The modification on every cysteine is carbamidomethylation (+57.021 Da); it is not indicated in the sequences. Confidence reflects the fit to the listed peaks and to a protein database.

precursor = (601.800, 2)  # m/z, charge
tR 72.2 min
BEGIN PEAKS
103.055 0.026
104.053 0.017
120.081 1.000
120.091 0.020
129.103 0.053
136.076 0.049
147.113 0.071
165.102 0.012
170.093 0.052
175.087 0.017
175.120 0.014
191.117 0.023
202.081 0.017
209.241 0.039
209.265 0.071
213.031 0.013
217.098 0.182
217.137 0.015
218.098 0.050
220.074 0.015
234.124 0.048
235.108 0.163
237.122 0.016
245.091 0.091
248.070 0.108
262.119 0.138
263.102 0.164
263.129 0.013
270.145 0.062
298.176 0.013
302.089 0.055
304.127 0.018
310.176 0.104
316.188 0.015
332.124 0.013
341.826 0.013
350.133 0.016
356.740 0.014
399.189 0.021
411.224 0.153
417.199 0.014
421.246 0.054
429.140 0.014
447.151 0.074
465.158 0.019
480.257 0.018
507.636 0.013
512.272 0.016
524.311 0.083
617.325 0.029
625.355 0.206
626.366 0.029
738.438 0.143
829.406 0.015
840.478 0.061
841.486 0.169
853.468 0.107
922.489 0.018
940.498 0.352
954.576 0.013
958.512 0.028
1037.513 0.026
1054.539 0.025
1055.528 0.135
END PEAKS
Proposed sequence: FN(deam)SDITLTYK (prob. 98%)
Mods: deamidation on N2
Molecular formula: C55H83N11O19
Matched intensity: 66%
Bond coverage: 9 of 9
Observed mass: 1201.585 Da
Order not shown by the fragments: none
Assigned peaks: 147.113: y1, 310.176: y2, 411.224: y3, 524.311: y4, 625.355: y5, 738.438: y6, 853.468: y7, 940.498: y8, 1055.528: y9, 263.102: b2, 350.133: b3, 465.158: b4, 129.103: y1-H2O, 922.489: y8-H2O, 1037.513: y9-H2O, 245.091: b2-H2O, 332.124: b3-H2O, 447.151: b4-H2O, 235.108: a2, 298.176: int TLT-H2O, 316.188: int TLT, 417.199: int SDIT, 120.081: Imm-F, 136.076: Imm-Y

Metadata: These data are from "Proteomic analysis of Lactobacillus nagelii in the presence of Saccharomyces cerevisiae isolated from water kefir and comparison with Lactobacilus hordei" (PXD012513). Sample details: organism: Liquorilactobacillus hordei; strain: TMW 1.1822; material: whole culture cells; treatment: none (single culture); time: 10 hour; medium: water kefir medium. Proteolysis: trypsin. Fragmentation by HCD; spectra measured on Q Exactive HF.